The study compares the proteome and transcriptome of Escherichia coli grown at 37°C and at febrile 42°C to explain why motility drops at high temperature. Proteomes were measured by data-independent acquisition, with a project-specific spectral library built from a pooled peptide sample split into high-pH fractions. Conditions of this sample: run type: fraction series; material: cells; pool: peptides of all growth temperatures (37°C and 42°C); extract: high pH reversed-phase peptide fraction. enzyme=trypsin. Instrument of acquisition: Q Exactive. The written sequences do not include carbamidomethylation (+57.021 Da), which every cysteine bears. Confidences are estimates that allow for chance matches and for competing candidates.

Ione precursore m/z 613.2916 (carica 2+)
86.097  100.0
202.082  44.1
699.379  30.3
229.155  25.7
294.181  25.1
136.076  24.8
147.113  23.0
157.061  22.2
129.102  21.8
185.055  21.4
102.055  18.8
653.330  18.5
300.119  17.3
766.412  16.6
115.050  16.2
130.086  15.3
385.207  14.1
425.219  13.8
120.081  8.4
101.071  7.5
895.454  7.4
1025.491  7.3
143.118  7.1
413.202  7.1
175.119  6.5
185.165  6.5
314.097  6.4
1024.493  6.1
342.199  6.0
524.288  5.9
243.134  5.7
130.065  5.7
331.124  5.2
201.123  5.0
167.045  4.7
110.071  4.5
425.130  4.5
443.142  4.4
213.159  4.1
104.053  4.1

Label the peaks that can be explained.
147.113: y1+
294.181: y2+
425.219: y3+
524.288: y4+
653.330: y5+
766.412: y6+
895.454: y7+
1024.493: y8+
202.082: b2+
331.124: b3+
129.102: y1-H2O+
130.086: y1-NH3+
185.055: b2-NH3+
314.097: b3-NH3+
443.142: b4-NH3+
243.134: int EI
342.199: int IEV
86.097: immonium L/I
102.055: immonium E
104.053: immonium M
120.081: immonium F
1025.491: y8+ isotope

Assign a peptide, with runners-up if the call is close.
SNEEIEVMFK (confidence 0.99)

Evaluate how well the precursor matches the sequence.
The computed m/z is 613.2921; the error is therefore -0.8 ppm.

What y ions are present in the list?
y1, y2, y3, y4, y5, y6, y7 and y8.

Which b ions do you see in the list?
b2 and b3.